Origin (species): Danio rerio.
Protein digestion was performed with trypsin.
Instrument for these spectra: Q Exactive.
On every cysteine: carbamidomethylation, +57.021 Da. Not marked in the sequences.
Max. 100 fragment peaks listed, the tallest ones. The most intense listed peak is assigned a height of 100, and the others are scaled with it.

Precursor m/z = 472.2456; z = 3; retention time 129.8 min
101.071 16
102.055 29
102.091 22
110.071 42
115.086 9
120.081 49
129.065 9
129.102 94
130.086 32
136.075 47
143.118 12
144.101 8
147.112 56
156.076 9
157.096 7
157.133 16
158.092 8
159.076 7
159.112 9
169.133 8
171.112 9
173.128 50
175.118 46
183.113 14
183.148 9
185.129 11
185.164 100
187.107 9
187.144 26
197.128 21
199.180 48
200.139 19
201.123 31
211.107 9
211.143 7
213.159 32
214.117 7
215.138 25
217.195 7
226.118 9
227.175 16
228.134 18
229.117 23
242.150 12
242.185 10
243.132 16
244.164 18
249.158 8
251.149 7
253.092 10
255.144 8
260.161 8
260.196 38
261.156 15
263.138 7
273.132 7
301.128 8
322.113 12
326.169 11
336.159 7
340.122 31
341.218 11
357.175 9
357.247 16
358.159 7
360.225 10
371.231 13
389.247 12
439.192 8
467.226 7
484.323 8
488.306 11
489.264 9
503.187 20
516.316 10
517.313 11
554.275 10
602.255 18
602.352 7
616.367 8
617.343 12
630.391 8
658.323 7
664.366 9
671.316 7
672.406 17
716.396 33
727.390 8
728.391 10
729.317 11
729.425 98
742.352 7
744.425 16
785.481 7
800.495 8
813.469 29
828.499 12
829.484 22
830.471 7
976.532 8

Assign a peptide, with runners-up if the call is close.
- VSDHYPVEVELK	99%

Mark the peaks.
102.055 (E immonium), 110.071 (H immonium), 129.102 (y1-H2O), 130.086 (y1-NH3), 136.075 (Y immonium), 147.112 (y1), 159.112 (a2), 187.107 (b2), 242.185 (y2-H2O), 260.196 (y2), 371.231 (y3-H2O), 439.192 (b4), 488.306 (y4), 602.255 (b5), 617.343 (y5), 658.323 (y11(2+)), 813.469 (y7), 976.532 (y8)

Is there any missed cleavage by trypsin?
None present.

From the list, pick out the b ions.
b2, b4 and b5.